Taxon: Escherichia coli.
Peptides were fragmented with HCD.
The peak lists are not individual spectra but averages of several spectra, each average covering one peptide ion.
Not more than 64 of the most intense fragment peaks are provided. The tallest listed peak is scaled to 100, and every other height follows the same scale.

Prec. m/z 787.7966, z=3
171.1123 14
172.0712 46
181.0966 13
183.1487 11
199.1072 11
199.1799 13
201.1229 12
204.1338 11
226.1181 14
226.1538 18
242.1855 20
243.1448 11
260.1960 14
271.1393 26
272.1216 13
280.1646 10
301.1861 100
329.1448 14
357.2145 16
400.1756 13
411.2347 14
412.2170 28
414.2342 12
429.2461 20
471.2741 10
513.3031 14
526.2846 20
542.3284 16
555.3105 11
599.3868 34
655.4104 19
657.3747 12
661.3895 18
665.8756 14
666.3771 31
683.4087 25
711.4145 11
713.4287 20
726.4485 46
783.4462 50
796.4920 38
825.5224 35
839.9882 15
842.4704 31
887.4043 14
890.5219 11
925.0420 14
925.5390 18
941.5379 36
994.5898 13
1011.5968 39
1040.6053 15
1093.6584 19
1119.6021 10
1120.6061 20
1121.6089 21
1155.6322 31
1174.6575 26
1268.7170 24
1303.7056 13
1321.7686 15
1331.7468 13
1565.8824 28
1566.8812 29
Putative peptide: LKDGVGLLPTVLDVVENPKNLK
Probability: 99%
Modified residues: none
Formula: C107H185N27O32
Calculated monoisotopic mass: 2360.3679 Da
Share of listed intensity explained: 53%
Protein match: D-methionine-binding lipoprotein MetQ (metQ, P28635)
Location: 157-178
Species: Escherichia coli
Stretches of unproven order: L1-K2, G6-L7, P9-T10, P18-N20, L21-K22
Peak assignments: [(171.1123, "internal GL"), (199.1072, "b4-NH3++"), (201.1229, "internal TV"), (226.1538, "internal PK"), (242.1855, "b2"), (243.1448, "internal KN"), (260.1960, "y2"), (272.1216, "internal DGV"), (329.1448, "internal DGVG"), (357.2145, "b3"), (414.2342, "b4"), (471.2741, "y8++"), (513.3031, "b5"), (526.2846, "internal PTVLD"), (599.3868, "y5"), (655.4104, "a7"), (661.3895, "b13++"), (666.3771, "b7-NH3"), (683.4087, "b7"), (713.4287, "y6"), (783.4462, "y14++"), (796.4920, "b8"), (839.9882, "y15++"), (842.4704, "y7"), (925.0420, "y17++"), (925.5390, "y17++ M+1"), (941.5379, "y8"), (994.5898, "b10"), (1040.6053, "y9"), (1093.6584, "b11"), (1155.6322, "y10"), (1268.7170, "y11"), (1321.7686, "b13"), (1565.8824, "y14"), (1566.8812, "y14 M+1")]